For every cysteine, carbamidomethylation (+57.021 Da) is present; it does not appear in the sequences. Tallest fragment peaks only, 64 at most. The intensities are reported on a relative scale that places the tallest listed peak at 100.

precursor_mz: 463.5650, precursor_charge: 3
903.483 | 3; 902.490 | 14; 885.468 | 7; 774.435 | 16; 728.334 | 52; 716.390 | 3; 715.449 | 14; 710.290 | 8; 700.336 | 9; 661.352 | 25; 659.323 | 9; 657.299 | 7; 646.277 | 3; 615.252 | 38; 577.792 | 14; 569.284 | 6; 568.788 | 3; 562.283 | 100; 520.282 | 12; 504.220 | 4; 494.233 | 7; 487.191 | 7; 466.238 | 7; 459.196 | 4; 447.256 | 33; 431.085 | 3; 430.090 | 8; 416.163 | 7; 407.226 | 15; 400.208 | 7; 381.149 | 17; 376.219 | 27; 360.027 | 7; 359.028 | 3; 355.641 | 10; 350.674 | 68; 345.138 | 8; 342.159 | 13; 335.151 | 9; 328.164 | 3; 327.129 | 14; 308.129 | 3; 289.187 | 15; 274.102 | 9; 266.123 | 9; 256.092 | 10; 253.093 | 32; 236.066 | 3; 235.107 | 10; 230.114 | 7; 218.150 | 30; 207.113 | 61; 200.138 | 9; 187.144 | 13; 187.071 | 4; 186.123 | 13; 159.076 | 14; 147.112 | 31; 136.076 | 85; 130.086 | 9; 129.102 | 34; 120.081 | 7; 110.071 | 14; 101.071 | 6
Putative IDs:
1. AYDHQLVDASAAK: near certain
Modified residues: none
Chemical formula: C60H93N17O21
Mass error: -0.0 ppm
Explained intensity: 76%
Precursor neutral mass: 1387.673 Da
What each peak is:
  101.07 immonium Q
  110.07 immonium H
  129.10 y1-H2O
  130.09 y1-NH3
  136.08 immonium Y
  147.11 y1
  159.08 internal AS
  187.07 internal DA
  200.14 y2-H2O
  207.11 a2
  218.15 y2
  230.11 internal ASA
  235.11 b2
  253.09 internal DH
  256.09 internal DAS-H2O
  266.12 internal HQ
  274.10 internal DAS
  289.19 y3
  308.13 b5++
  345.14 internal DASA
  376.22 y4
  381.15 internal DHQ
  447.26 y5
  459.20 a4
  487.19 b4
  494.23 internal DHQL
  520.28 y10++
  562.28 y6
  568.79 y11-H2O++
  569.28 y11-NH3++
  577.79 y11++
  615.25 b5
  659.32 y12++
  661.35 y7
  700.34 a6
  728.33 b6
  774.44 y8
  885.47 y9-NH3
  902.49 y9

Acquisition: For digestion, trypsin was used.